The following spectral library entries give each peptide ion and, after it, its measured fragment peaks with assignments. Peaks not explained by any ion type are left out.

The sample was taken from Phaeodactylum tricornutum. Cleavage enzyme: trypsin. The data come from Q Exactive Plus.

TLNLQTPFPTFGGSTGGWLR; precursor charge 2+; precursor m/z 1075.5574
175.119, 7% (y1); 187.144, 15% (a2); 200.139, 12% (internal LN-CO); 212.102, 6% (internal QT-H2O); 215.138, 16% (b2);
217.132, 3% (internal PF-CO); 228.134, 14% (internal LN); 230.112, 6% (internal QT); 242.148, 4% (internal LQ); 245.128, 2% (internal PF);
288.201, 3% (y2); 301.186, 2% (a3); 311.170, 4% (b3-H2O); 325.187, 3% (internal LQT-H2O); 328.164, 2% (internal TPF-H2O);
329.181, 30% (b3); 341.216, 3% (internal LNL); 343.196, 4% (internal LQT); 346.175, 2% (internal TPF); 356.191, 8% (internal NLQ);
414.270, 5% (a4); 424.257, 4% (b4-H2O); 442.266, 10% (b4); 457.240, 5% (internal NLQT); 553.297, 5% (b5-NH3);
570.320, 3% (b5); 588.325, 4% (y5); 618.313, 8% (y12^2+); 653.357, 3% (b6-H2O); 654.346, 6% (b6-NH3);
671.370, 3% (b6); 689.368, 3% (y6); 833.419, 3% (y8); 890.446, 16% (y9); 1037.510, 10% (y10);
1138.558, 3% (y11); 1217.604, 1% (y12-H2O); 1218.590, 4% (y12-NH3); 1235.616, 43% (y12); 1382.680, 5% (y13);
1461.727, 3% (b14); 1462.704, 5% (y14-NH3); 1479.734, 100% (y14); 1563.760, 3% (y15-NH3); 1580.782, 25% (y15);
1690.832, 3% (y16-H2O); 1691.817, 5% (y16-NH3); 1708.845, 10% (y16)
Chance of being right: 99%

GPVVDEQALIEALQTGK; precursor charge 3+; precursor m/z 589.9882
127.086, 22% (a2); 129.102, 41% (y1-H2O); 130.085, 11% (y1-NH3); 147.112, 21% (y1); 155.081, 34% (b2);
157.133, 15% (internal AL-CO); 169.132, 17% (internal PV-CO); 185.127, 11% (internal AL); 197.128, 14% (internal PV); 199.180, 17% (internal LI-CO);
201.085, 7% (internal EA); 204.133, 23% (y2); 215.138, 16% (internal IE-CO); 226.154, 9% (a3); 227.174, 9% (internal LI);
242.148, 16% (internal LQ); 243.131, 16% (internal IE); 245.076, 12% (internal DE); 254.148, 24% (b3); 296.193, 6% (internal PVV);
305.180, 68% (y3); 313.184, 10% (internal QAL); 314.169, 21% (internal VVD); 325.221, 15% (a4); 353.217, 18% (b4);
373.133, 13% (internal DEQ); 411.220, 9% (internal PVVD); 415.229, 25% (y4-H2O); 416.211, 36% (y4-NH3); 433.238, 38% (y4);
444.169, 18% (internal DEQA); 468.244, 14% (b5); 546.322, 36% (y5); 597.283, 15% (b6); 617.359, 63% (y6);
725.343, 21% (b7); 728.388, 21% (y7-H2O); 746.399, 100% (y7); 778.370, 9% (b8-H2O); 796.375, 40% (b8);
859.483, 49% (y8); 909.457, 18% (b9); 972.565, 9% (y9)
Chance of being right: 99%

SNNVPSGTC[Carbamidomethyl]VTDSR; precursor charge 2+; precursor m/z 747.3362
157.096, 1% (internal PS-CO); 175.118, 7% (y1); 184.070, 1% (b2-H2O); 185.055, 5% (b2-NH3); 185.091, 1% (internal PS);
186.123, 10% (internal NV-CO); 202.081, 69% (b2); 214.117, 2% (internal NV); 229.092, 3% (internal NN); 262.150, 35% (y2);
288.131, 7% (a3); 298.113, 2% (b3-H2O); 299.097, 9% (b3-NH3); 316.123, 40% (b3); 377.176, 1% (y3);
387.197, 10% (a4); 397.179, 1% (b4-H2O); 398.166, 2% (b4-NH3); 415.191, 9% (b4); 478.225, 2% (y4);
540.240, 6% (y10^2+); 737.319, 1% (y6); 838.370, 2% (y7); 982.426, 7% (y9); 1062.445, 6% (y10-NH3);
1079.475, 100% (y10)
Chance of being right: 99%

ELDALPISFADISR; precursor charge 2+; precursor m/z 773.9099
120.081, 7% (immonium F); 157.133, 3% (internal AL-CO); 175.118, 11% (y1); 183.148, 9% (internal LP-CO); 185.128, 4% (internal AL);
187.070, 6% (internal DA); 201.123, 3% (internal IS); 211.143, 5% (internal LP); 215.138, 14% (a2); 225.122, 14% (b2-H2O);
229.117, 4% (internal LD); 243.133, 9% (b2); 262.149, 3% (y2); 298.175, 3% (internal PIS); 300.154, 12% (internal LDA);
340.149, 27% (b3-H2O); 358.159, 14% (b3); 375.233, 14% (y3); 401.202, 4% (a4); 411.185, 9% (b4-H2O);
421.169, 2% (internal SFAD); 429.196, 16% (b4); 490.258, 4% (y4); 503.272, 2% (y9^2+); 561.295, 3% (y5);
631.305, 4% (internal PISFAD); 708.365, 4% (y6); 795.395, 13% (y7); 908.478, 4% (y8); 987.523, 5% (y9-H2O);
1005.533, 100% (y9); 1118.615, 7% (y10); 1189.655, 3% (y11); 1304.682, 4% (y12)
Chance of being right: 99%

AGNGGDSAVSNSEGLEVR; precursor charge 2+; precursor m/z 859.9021
129.065, 3% (b2); 158.092, 2% (y1-NH3); 172.071, 6% (internal GN); 175.118, 20% (y1); 243.109, 8% (b3);
274.186, 22% (y2); 300.129, 4% (b4); 340.124, 5% (b5-NH3); 344.120, 3% (internal NGGD); 403.230, 11% (y3);
454.166, 7% (b6-H2O); 455.152, 3% (b6-NH3); 472.175, 3% (b6); 516.314, 4% (y4); 541.196, 2% (b7-H2O);
542.185, 7% (b7-NH3); 573.333, 22% (y5); 612.232, 8% (b8-H2O); 613.223, 8% (b8-NH3); 702.372, 7% (y6);
729.315, 3% (b9); 789.409, 16% (y7); 903.452, 22% (y8); 973.464, 8% (y9-NH3); 990.485, 100% (y9);
1072.519, 2% (y10-NH3); 1089.552, 48% (y10); 1160.591, 27% (y11); 1230.588, 2% (y12-NH3); 1247.624, 26% (y12);
1362.651, 11% (y13); 1419.673, 11% (y14)
Chance of being right: 99%